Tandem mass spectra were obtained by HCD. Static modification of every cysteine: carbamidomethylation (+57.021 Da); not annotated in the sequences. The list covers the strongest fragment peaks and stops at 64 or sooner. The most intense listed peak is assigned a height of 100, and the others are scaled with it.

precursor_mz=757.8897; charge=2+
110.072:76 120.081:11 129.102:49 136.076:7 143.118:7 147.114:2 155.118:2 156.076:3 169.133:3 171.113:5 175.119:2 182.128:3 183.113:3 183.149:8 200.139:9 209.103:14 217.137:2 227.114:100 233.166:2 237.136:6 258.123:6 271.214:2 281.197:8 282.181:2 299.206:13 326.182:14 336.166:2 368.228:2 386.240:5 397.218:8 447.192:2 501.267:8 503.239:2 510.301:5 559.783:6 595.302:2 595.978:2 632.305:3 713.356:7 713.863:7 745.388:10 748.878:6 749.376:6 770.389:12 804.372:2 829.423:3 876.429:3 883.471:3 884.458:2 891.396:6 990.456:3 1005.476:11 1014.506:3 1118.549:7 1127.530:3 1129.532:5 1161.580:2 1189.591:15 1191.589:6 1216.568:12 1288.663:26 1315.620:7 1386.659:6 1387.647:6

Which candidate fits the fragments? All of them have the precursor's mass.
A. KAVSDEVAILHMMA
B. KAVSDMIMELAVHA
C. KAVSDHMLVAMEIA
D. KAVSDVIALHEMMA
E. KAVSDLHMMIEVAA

KAVSDMIMELAVHA, choice B.

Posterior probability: 99%
Peak labels: immonium H at 110.072, internal-AV-CO at 143.118, internal-AV at 171.113, b2-H2O at 182.128, b2-NH3 at 183.113, b2 at 200.139, y2-H2O at 209.103, y2 at 227.114, internal-VH at 237.136, a3 at 271.214, b3-H2O at 281.197, b3-NH3 at 282.181, b3 at 299.206, y3 at 326.182, b4-H2O at 368.228, b4 at 386.240, y4 at 397.218, internal-SDMI at 447.192, b5 at 501.267, b9(2+) at 503.239, y5 at 510.301, b10(2+) at 559.783, b11(2+) at 595.302, b6 at 632.305, b13(2+) at 713.356, b13(2+) 13C at 713.863, b7 at 745.388, precursor-H2O(2+) at 748.878, precursor-NH3(2+) at 749.376, y7 at 770.389, b8 at 876.429, y8 at 883.471, b9 at 1005.476, y9 at 1014.506, b10 at 1118.549, y10 at 1129.532, b11 at 1189.591, y11 at 1216.568, b12 at 1288.663, y12 at 1315.620, y13 at 1386.659